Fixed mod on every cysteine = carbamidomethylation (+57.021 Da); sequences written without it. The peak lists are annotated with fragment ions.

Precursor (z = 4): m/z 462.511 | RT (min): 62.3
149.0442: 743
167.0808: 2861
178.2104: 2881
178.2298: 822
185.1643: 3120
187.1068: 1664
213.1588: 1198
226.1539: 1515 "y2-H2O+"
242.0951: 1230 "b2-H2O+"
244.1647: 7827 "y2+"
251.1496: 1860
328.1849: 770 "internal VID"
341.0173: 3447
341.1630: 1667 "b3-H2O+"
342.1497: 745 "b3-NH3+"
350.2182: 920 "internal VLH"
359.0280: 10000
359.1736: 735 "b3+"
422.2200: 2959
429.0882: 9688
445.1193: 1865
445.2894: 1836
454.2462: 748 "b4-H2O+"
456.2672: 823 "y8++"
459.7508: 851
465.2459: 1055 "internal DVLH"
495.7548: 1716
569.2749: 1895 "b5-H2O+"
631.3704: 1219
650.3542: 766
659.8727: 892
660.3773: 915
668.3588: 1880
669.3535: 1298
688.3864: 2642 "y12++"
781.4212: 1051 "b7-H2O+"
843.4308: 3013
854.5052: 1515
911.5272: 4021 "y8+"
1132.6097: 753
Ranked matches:
- QMVIDVLHPGK(+114.04)ATVPK (very likely, 90%)
Mods: a diglycine remnant of ubiquitin on K11; Bond coverage: 4 of 15; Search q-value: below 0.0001; Protein: Small ribosomal subunit protein eS24 (RPS24, P62847); Precursor neutral mass: 1846.015 Da

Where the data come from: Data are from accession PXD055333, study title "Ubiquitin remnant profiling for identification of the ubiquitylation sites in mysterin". The sample was taken from Homo sapiens. Recorded for this sample: strain: HEK293T; material: cells; genotype: mysterin wild type overexpression; extract: K-ε-GG ubiquitin remnant peptide enrichment. Enzyme: trypsin. The peptide ions were fragmented by HCD; the mass spectrometer was Orbitrap Fusion Lumos.